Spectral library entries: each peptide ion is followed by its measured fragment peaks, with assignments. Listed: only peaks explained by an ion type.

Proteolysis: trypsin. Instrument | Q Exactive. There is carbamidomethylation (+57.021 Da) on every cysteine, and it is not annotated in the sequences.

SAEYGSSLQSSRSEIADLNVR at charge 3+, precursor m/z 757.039
159.076 / 482 (b(2))
175.118 / 36 (y(1))
288.119 / 542 (b(3))
501.317 / 338 (y(4))
673.854 / 203 (y(12)++)
687.374 / 76 (y(6))
737.882 / 212 (y(13)++)
794.426 / 86 (y(14)++)
837.941 / 292 (y(15)++)
881.456 / 200 (y(16)++)
901.452 / 55 (y(17)-NH3++)
909.970 / 999 (y(17)++)
991.496 / 599 (y(18)++)
1047.026 / 85 (y(19)-H2O++)
1056.029 / 193 (y(19)++)
Conf.: 99%

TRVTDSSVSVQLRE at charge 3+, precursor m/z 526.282
159.113 / 348 (int. SV-CO)
187.108 / 173 (int. SV)
201.123 / 42 (int. VT)
264.152 / 36 (y(4)-H2O++)
304.161 / 60 (y(2))
322.689 / 38 (y(5)++)
365.180 / 59 (b(7)-H2O++)
417.247 / 249 (y(3))
528.284 / 42 (y(4)-NH3)
545.304 / 615 (y(4))
573.301 / 177 (b(5))
642.321 / 55 (b(6)-H2O)
644.374 / 319 (y(5))
660.331 / 156 (b(6))
719.372 / 133 (a(7))
729.351 / 498 (b(7)-H2O)
731.406 / 999 (y(6))
747.365 / 604 (b(7))
818.434 / 142 (a(8))
830.478 / 58 (y(7))
846.433 / 158 (b(8))
915.456 / 152 (b(9)-H2O)
933.470 / 121 (b(9))
Conf.: 98%